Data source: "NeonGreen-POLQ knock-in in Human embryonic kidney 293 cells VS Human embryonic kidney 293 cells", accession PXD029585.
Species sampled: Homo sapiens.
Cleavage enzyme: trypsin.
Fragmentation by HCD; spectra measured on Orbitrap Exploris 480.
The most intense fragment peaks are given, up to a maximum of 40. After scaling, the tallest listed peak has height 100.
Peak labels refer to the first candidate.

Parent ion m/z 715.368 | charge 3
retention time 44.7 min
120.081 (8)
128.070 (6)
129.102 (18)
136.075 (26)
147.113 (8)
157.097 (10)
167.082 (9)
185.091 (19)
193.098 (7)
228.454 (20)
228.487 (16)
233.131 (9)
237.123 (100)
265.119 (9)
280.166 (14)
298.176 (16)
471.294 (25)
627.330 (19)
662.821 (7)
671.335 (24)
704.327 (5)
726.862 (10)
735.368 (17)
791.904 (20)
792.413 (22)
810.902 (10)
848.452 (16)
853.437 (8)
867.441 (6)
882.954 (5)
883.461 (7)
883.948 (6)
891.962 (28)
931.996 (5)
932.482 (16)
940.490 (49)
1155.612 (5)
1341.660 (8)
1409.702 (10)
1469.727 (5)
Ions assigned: 147.113 y1, 471.294 y4, 1155.612 y9, 1341.660 y11, 671.335 y11++, 1469.727 y12, 735.368 y12++, 791.904 y13++, 848.452 y14++, 891.962 y15++, 940.490 y16++, 627.330 y16+++, 265.119 b2, 129.102 y1-H2O, 662.821 y11-NH3++, 726.862 y12-NH3++, 882.954 y15-H2O++, 883.461 y15-NH3++, 237.123 a2, 157.097 PS-CO internal, 167.082 PS-H2O internal, 185.091 PS internal, 280.166 PSL-H2O internal, 298.176 PSL internal, 136.075 immonium Y
Peptide candidates:
- TYPSLLQGEYNNRHPNIK - 99%
PTMs: none
Calculated monoisotopic mass: 2143.0811 Da
Intensity explained: 76%
Bonds covered: 9 of 17
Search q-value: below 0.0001
From protein: Cytoskeleton-associated protein 2-like (CKAP2L, Q8IYA6)
Position in protein: 335-352
Protein's organism: Homo sapiens
Precursor neutral mass: 2143.082 Da
Order taken from the database: T1-Y2, G8-E9, Y10-H14, P15-I17